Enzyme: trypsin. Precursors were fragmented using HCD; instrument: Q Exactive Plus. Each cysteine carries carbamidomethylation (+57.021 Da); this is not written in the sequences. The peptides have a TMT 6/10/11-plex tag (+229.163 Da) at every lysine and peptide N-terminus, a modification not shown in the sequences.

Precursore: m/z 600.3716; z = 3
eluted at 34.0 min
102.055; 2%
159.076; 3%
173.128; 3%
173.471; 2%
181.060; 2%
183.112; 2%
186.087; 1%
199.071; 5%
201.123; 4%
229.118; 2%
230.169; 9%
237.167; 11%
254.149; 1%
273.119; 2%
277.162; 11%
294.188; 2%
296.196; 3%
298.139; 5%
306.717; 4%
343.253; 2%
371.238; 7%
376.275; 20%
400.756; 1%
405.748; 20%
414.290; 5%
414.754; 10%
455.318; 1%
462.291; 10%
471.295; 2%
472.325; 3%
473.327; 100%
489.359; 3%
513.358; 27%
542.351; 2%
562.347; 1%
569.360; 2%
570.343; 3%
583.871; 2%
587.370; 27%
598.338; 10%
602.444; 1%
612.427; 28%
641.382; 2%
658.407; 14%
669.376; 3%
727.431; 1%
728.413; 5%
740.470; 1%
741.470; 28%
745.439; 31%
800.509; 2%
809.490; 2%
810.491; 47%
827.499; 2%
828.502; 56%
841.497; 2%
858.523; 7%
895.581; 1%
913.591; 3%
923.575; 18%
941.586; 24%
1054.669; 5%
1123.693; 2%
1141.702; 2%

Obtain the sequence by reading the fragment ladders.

For the precursor at m/z 600.3716 in charge state 3+, the neutral mass is 1798.093 Da.

From the C-terminus, the y series, with water plus one proton (19.018) as its origin:
y1 376.275: +357.257 = K(+229.16)
y2 473.327: +97.052 = P
y3 587.370: +114.043 = N
y4 658.407: +71.037 = A
y5 745.439: +87.032 = S
y6 858.523: +113.084 = L/I
Whole peptide (MH+) minus the last y ion: 940.58 = a gap, left open

From the N-terminus, the b series, with one proton (1.007) as its origin:
b1 343.253: +342.246 = L/I with the terminal +229.16
b2 414.290: +71.037 = A
b3 513.358: +99.068 = V
b4 612.427: +99.069 = V
b5 741.470: +129.043 = E
b6 828.502: +87.032 = S
b7 941.586: +113.084 = L/I
b8 1054.669: +113.083 = L/I
b9 1141.702: +87.033 = S

Peptide: LAVVESLLSANPK | calculated mass: 1798.097 Da. Caveat: nothing in these steps tells L from I.

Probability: 99%
Assigned peaks: 102.055 (immonium E); 159.076 (SA internal); 173.128 (SL-CO internal); 183.112 (SL-H2O internal); 186.087 (AN internal); 201.123 (SL internal); 229.118 (VE internal); 230.169 (cleaved tag); 237.167 (y2^2+); 273.119 (SAN internal); 294.188 (y3^2+); 343.253 (b1); 376.275 (y1); 414.290 (b2); 455.318 (y2-H2O); 473.327 (y2); 513.358 (b3); 569.360 (y3-H2O); 570.343 (y3-NH3); 587.370 (y3); 612.427 (b4); 641.382 (y4-NH3); 658.407 (y4); 727.431 (y5-H2O); 728.413 (y5-NH3); 741.470 (b5); 745.439 (y5); 800.509 (a6); 810.491 (b6-H2O); 828.502 (b6); 841.497 (y6-NH3); 858.523 (y6); 913.591 (a7); 923.575 (b7-H2O); 941.586 (b7); 1054.669 (b8); 1123.693 (b9-H2O); 1141.702 (b9)